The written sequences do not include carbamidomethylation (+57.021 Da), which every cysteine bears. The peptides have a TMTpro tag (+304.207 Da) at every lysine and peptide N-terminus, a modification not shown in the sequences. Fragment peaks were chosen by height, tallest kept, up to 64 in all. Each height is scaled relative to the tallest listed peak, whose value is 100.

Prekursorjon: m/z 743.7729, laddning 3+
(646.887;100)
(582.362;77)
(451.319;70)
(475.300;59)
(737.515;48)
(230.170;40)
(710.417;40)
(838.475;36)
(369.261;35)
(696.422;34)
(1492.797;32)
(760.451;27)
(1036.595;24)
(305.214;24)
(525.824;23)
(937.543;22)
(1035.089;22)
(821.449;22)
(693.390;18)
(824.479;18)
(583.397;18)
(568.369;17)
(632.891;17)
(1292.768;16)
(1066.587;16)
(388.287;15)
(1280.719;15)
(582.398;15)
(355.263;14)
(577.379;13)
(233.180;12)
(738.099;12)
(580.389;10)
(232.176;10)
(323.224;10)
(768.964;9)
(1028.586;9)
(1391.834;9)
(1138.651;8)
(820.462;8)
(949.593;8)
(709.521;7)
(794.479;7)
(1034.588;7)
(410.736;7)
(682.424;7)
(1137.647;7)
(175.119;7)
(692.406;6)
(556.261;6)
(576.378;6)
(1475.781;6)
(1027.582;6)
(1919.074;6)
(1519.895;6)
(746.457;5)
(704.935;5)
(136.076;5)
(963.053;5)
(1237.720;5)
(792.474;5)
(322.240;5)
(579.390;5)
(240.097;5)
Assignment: KPDTIEVQQMK
Estimated probability: 99%
Mods: only the fixed ones
Calculated monoisotopic mass: 2228.3020 Da
Precursor mass error: -2.3 ppm
Share of listed intensity explained: 68%
Bond coverage: 9 of 10
Annotation: 305.214 (whole tag) | 369.261 (b1²⁺) | 451.319 (y1) | 475.300 (b3²⁺) | 525.824 (b4²⁺) | 556.261 (int. PDTIE) | 582.362 (y2) | 646.887 (b6²⁺) | 692.406 (y3-H2O) | 693.390 (y3-NH3) | 696.422 (b7²⁺) | 709.521 (a1) | 710.417 (y3) | 737.515 (b1) | 738.099 (parent-NH3³⁺) | 760.451 (b8²⁺) | 820.462 (y4-H2O) | 821.449 (y4-NH3) | 824.479 (b9²⁺) | 838.475 (y4) | 937.543 (y5) | 949.593 (b3) | 1066.587 (y6) | 1280.719 (y8) | 1292.768 (b6) | 1391.834 (b7) | 1475.781 (y10-NH3) | 1492.797 (y10) | 1519.895 (b8)

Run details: Origin (species): Homo sapiens. Digested with trypsin. Peptides were fragmented with HCD and the spectra were recorded on Orbitrap Exploris 480.